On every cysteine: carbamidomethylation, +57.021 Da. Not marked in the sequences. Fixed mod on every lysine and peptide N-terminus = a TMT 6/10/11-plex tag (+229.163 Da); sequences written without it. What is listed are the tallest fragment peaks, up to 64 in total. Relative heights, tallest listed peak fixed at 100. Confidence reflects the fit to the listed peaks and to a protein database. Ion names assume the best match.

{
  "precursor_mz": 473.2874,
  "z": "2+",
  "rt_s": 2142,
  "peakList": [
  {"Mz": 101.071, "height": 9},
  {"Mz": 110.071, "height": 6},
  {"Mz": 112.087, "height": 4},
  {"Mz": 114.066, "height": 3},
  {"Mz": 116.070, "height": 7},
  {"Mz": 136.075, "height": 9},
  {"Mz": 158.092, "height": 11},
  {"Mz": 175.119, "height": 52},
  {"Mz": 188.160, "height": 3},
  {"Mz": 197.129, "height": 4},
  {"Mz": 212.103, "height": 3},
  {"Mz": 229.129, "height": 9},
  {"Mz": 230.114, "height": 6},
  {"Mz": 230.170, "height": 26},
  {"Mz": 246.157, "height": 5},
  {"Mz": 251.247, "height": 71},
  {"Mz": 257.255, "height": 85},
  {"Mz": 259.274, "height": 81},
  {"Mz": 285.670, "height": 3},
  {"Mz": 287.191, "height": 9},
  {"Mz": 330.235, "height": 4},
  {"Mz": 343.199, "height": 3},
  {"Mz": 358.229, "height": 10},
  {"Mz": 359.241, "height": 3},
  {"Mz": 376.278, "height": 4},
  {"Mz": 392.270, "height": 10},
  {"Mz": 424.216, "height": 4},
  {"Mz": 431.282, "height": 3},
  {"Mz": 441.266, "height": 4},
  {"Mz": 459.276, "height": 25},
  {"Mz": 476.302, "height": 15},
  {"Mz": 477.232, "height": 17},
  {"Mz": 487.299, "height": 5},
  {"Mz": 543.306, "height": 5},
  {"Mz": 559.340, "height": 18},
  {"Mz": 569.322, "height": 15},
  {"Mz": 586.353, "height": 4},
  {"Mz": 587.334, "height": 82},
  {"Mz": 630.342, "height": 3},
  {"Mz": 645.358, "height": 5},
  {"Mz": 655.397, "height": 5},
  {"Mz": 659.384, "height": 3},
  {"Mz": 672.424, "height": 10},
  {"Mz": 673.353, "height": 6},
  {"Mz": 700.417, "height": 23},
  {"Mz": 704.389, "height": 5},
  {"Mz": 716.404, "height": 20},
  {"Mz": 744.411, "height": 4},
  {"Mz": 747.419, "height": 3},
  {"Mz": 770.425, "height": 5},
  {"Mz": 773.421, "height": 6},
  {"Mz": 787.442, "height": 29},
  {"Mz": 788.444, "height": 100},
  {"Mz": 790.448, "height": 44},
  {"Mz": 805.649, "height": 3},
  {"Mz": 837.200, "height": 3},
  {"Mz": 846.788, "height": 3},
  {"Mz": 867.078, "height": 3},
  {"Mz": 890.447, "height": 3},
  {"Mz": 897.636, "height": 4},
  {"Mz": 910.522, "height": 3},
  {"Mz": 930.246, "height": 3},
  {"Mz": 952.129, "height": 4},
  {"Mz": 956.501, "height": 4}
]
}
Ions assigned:
175.119,y1 +R
246.157,y2 +A
359.241,y3 +L
487.299,y4 +Q
659.384,y6 +AT
287.191,b1 +G
358.229,b2 +A
459.276,b3 +T
587.334,b4 +Q
700.417,b5 +L
158.092,y1-NH3
229.129,y2-NH3
285.670,y5-H2O^2
441.266,b3-H2O
569.322,b4-H2O
330.235,a2
431.282,a3
559.340,a4
672.424,a5
343.199,int. TQL
101.071,imm. Q
112.087,imm. R-NH3
230.170,tag ion
Shortlist:
1. GATQLAR (firm)
Chemical formula: C37[13C]4H73N12[15N]O12; Monoisotopic mass: 944.5606 Da; Backbone bonds with an ion: 6 of 6; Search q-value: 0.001; Observed mass: 944.560 Da

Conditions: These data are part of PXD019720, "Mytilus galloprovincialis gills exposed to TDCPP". The sample comes from Mytilus galloprovincialis. Sample conditions: run type: fraction series; material: gills; mixed conditions: control, solvent control (acetone) and TDCPP 10 µg/L at 7 and 28 days; extract: high pH reversed-phase peptide fraction; fraction: fraction 4. Enzyme: trypsin. Acquisition instrument: LTQ Orbitrap Elite.